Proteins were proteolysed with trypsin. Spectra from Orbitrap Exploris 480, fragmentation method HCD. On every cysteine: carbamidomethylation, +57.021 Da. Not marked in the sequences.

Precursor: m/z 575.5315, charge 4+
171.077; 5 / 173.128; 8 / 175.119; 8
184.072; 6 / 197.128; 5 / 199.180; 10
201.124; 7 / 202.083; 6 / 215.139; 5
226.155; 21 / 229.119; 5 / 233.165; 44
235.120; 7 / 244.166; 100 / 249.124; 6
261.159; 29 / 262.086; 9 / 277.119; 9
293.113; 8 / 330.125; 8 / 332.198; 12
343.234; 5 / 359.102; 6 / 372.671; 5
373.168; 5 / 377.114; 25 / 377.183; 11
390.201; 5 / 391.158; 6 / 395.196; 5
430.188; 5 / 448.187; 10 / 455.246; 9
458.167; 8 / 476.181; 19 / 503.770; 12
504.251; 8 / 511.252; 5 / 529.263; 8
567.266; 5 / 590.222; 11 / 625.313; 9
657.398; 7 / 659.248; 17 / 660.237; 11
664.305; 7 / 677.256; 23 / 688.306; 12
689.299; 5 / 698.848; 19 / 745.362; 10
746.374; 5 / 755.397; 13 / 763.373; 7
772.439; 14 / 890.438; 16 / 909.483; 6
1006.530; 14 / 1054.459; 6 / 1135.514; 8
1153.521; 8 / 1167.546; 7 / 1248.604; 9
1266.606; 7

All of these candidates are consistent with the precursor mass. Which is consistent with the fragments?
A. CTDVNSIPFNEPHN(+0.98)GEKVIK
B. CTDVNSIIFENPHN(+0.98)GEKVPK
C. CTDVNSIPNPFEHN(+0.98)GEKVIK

Answer: B

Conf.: strong
Fragment annotation:
int. SI-CO 173.13
int. NS-H2O 184.07
int. VP 197.13
int. SI 201.12
int. NS 202.08
y2-H2O 226.16
int. IF-CO 233.17
int. PH 235.12
y2 244.17
int. FE-CO 249.12
int. IF 261.16
b2 262.09
int. FE 277.12
y3 343.23
b3-H2O 359.10
b3 377.11
int. IFE 390.20
a4 448.19
y8 2+ 455.25
b4-H2O 458.17
b4 476.18
y9 2+ 503.77
b5 590.22
y11 2+ 625.31
y6 657.40
b6-H2O 659.25
b6-NH3 660.24
int. PHN(+0.98)GEK 664.31
b6 677.26
y12 2+ 698.85
y13 2+ 755.40
y8 909.48
y9 1006.53